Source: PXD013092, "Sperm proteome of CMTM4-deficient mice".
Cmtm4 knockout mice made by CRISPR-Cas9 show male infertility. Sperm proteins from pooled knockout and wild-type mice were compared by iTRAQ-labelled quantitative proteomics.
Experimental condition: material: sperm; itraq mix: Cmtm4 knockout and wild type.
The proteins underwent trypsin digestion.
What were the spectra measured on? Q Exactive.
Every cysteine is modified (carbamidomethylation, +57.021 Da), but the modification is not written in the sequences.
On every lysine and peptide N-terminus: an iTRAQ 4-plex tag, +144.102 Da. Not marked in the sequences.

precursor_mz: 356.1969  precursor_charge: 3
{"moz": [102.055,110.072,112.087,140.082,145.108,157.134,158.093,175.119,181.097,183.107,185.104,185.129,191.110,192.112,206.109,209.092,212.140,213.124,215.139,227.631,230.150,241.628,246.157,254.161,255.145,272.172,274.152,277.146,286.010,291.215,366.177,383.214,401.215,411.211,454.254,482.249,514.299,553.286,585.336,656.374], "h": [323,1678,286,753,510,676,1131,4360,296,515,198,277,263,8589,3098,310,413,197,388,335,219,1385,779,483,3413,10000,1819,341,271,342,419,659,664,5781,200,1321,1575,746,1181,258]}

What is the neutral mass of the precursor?
Applying (m/z − 1.00728) × 3 yields 1065.569 Da.

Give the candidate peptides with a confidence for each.
EHAALEPR (0.99)

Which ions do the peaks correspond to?
y_2	272.172
b_2	411.211
y_1	175.119
y_2-17	255.145
b_2(2+)	206.109
b_1	274.152
imm H	110.072
y_4	514.299
b_3(2+)	241.628
b_3	482.249
y_5	585.336
y_1-17	158.093
a_1	246.157
b_4	553.286
int AL-28	157.134
y_3	401.215
a_2	383.214
whole tag	145.108
y_2-18	254.161
b_4(2+)	277.146
imm E	102.055
imm R-17	112.087
int AL	185.129
y_6	656.374
a_3	454.254

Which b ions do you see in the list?
b1, b2, b3 and b4.

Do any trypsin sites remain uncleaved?
No site was missed.

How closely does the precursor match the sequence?
Error 0.0 ppm vs. calculated m/z 356.1969.

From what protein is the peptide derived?
Aconitate hydratase, mitochondrial (Aco2, Q99KI0), residues 672 to 679.